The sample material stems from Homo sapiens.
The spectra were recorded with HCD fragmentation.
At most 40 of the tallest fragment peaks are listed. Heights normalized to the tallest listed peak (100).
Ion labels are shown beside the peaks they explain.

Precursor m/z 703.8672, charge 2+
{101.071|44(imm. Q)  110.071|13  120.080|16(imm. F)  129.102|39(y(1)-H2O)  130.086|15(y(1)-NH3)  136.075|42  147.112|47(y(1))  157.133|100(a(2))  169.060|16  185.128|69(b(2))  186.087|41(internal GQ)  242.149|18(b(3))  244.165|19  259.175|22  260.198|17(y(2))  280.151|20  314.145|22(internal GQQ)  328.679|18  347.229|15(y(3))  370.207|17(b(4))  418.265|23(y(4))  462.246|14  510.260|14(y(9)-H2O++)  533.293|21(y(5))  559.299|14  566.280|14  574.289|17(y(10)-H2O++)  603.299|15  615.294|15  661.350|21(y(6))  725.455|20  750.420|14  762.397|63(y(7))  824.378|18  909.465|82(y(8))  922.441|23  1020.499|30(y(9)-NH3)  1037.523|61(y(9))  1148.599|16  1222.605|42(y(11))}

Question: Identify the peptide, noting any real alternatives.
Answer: ALGQQFTQDASLK
Confidence: very high, 99%
Alternative assignments: none in contention

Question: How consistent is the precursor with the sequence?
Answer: Error in ppm: -0.2 (calculated m/z 703.8673).

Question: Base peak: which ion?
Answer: m/z 157.133 is a(2): the first 2 residues (AL), charge 1+, minus CO.

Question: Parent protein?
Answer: Neutral cholesterol ester hydrolase 1 (NCEH1, Q6PIU2), residues 199 to 211.

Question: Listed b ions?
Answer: b2, b3 and b4.